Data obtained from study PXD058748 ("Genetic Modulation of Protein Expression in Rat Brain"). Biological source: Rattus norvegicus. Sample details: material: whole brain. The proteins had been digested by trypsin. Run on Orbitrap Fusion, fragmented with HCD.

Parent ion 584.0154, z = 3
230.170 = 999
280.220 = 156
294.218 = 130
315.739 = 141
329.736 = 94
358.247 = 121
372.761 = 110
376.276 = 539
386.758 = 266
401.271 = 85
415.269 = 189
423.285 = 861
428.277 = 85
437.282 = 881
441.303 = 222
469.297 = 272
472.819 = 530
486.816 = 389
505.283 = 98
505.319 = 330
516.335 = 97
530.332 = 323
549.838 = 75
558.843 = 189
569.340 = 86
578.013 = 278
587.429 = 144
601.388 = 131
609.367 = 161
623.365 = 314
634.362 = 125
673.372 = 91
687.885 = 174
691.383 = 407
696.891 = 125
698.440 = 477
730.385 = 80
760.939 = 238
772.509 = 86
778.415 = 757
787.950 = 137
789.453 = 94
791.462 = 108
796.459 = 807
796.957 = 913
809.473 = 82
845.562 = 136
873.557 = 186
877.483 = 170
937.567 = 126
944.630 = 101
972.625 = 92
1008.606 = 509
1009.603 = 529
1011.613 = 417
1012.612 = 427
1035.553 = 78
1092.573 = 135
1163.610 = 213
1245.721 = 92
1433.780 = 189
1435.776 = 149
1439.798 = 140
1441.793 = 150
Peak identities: {"cleaved tag": 230.170, "b1 2+": 294.218, "b2 2+": 329.736, "b3 2+": 358.247, "y1": 376.276, "b4 2+": 386.758, "b5-H2O 2+": 428.277, "b5 2+": 437.282, "b6 2+": 486.816, "y2": 505.319, "b7 2+": 530.332, "b8-H2O 2+": 549.838, "b8 2+": 558.843, "prec-H2O 3+": 578.013, "b1": 587.429, "b9 2+": 623.365, "y3": 634.362, "y4-H2O": 673.372, "b10 2+": 687.885, "y4": 691.383, "b4": 772.509, "y5": 778.415, "a5": 845.562, "b5": 873.557, "y6": 877.483, "a6": 944.630, "b6": 972.625, "y8": 1035.553, "y9": 1092.573, "y10": 1163.610, "b9": 1245.721}
Potential peptides:
* [TMT6plex]-K[TMT6plex]AGGTVSGEEK[TMT6plex] (prob. 0.99)
Chemical formula: C67[13C]12H135N16[15N]3O24 | Calculated mass: 1749.0241 Da | Error: +0.2 ppm | Share of listed intensity explained: 48% | Taxon: Rattus norvegicus | Precursor neutral mass: 1749.024 Da | Order not fixed by the main ion series: none